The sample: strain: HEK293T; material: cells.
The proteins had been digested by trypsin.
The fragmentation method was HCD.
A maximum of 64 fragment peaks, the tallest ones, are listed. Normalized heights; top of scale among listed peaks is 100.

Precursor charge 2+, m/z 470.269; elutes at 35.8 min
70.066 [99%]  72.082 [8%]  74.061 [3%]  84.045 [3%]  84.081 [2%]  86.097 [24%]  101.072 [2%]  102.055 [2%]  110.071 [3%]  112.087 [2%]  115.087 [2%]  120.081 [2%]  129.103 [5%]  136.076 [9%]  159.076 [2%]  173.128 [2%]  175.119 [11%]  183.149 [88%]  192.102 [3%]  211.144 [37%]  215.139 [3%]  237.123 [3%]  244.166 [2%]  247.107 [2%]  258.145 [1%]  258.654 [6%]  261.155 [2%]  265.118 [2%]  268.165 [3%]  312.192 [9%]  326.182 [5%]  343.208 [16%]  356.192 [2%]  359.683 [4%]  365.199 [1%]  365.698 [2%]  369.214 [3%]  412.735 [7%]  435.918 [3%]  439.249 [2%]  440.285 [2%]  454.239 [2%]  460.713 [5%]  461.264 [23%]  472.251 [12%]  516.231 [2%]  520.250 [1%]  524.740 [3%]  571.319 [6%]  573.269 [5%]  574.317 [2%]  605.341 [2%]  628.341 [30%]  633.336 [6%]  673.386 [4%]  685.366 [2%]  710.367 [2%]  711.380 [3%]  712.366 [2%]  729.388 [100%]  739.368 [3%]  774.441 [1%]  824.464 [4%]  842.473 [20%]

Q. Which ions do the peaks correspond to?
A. y1 +R at 175.119, y3 +PA at 343.208, y4 +E at 472.251, y5 +V at 571.319, y6 +G at 628.341, y7 +T at 729.388, y7^2 at 365.199, y8 +L at 842.473, b2 +PL at 211.144, b3 +T at 312.192, b4 +G at 369.214, y3-17 at 326.182, y4-18 at 454.239, y7-18 at 711.380, y7-17 at 712.366, y7-18^2 at 356.192, y8-18 at 824.464, y8-18^2 at 412.735, a2 at 183.149, precursor-18^2 at 461.264, int TG at 159.076, int LT at 215.139, int TGV at 258.145, imm P at 70.066, imm V at 72.082, imm T at 74.061, imm E-18 at 84.045, imm L/I at 86.097, imm E at 102.055, imm R-17 at 112.087

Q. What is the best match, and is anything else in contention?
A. PLTGVEPAR
Confidence: 0.99

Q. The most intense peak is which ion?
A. The signal at m/z 729.388 is annotated y7: the last 7 residues (TGVEPAR), charge 1+.

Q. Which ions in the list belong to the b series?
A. b2, b3 and b4.